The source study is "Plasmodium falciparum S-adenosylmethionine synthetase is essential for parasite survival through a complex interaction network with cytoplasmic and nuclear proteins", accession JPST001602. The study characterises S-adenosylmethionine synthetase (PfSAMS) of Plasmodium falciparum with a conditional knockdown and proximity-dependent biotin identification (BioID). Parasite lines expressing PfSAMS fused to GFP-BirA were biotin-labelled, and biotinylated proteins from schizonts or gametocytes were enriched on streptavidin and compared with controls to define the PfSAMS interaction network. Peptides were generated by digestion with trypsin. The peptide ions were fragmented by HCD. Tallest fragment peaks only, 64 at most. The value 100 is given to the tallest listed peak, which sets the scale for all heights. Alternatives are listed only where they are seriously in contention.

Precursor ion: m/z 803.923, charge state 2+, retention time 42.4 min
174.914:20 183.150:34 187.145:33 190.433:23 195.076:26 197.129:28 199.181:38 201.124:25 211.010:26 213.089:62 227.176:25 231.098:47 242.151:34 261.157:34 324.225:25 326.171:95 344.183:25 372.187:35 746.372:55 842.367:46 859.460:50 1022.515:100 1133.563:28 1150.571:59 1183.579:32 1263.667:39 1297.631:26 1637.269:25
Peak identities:
261.157 → y2
746.372 → y6
859.460 → y7
1022.515 → y8
1150.571 → y9
1263.667 → y10
231.098 → b2
344.183 → b3
372.187 → y3-H2O
1133.563 → y9-NH3
213.089 → b2-H2O
326.171 → b3-H2O
199.181 → int. IL-CO
227.176 → int. IL
242.151 → int. LQ
Match: ETILQYINELENK (prob. 0.99)
Modified residues: none